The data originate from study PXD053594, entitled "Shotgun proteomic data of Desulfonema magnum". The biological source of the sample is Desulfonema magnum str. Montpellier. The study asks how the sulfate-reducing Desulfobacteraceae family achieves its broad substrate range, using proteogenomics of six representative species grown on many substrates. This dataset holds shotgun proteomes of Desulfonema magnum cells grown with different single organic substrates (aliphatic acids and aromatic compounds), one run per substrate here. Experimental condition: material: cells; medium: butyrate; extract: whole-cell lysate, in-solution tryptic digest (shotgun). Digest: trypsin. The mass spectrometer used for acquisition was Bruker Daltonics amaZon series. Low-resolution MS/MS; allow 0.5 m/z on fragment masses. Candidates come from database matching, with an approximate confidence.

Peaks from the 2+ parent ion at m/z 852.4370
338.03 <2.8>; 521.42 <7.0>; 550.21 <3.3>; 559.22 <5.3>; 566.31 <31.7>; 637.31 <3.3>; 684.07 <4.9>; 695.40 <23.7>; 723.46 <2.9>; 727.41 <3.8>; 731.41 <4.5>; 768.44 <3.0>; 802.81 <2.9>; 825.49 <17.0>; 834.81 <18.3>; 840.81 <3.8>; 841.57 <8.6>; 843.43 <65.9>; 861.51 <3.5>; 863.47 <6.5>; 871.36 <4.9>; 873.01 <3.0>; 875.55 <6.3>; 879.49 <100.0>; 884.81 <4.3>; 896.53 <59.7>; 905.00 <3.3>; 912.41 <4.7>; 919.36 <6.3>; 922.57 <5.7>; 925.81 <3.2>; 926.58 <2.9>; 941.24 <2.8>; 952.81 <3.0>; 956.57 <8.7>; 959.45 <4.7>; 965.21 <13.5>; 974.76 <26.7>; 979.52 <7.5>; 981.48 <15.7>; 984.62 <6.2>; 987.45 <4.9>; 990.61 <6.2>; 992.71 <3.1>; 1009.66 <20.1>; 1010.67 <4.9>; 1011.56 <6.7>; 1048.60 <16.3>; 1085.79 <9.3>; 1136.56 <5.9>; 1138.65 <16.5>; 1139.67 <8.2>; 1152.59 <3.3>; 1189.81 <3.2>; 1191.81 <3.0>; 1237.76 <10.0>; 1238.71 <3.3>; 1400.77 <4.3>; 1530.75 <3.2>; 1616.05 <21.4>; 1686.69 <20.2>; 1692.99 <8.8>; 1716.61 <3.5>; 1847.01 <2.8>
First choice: (-17.03)-QLLETSGLALEDFER
Confidence: very strong
Elemental formula: C75H118N18O27; Monoisotopic mass: 1702.8414 Da; Share of listed intensity explained: 55%; Bonds covered: 8 of 14; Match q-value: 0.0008; From protein: Acetyl-CoA acetyltransferase (thlA2, A0A975BKY1); Residues: 480-494; Measured neutral mass: 1702.859 Da; Residues the ladder does not order: Q1-L3, S6-L8, D12-F13, E14-R15
Ion assignments: y7 = 879.49, p-18^2 = 843.43, b9 = 896.53, y4 = 566.31, y5 = 695.40, b10 = 1009.66, b8 = 825.49, b11 = 1138.65, y11 = 1237.76, b11 isotope = 1139.67, y10 = 1136.56, y12^2 = 684.07, b10 isotope = 1010.67, y13-18^2 = 731.41, b13 = 1400.77, y7-18 = 861.51, y11 isotope = 1238.71, b5-18 = 550.21, b6-18 = 637.31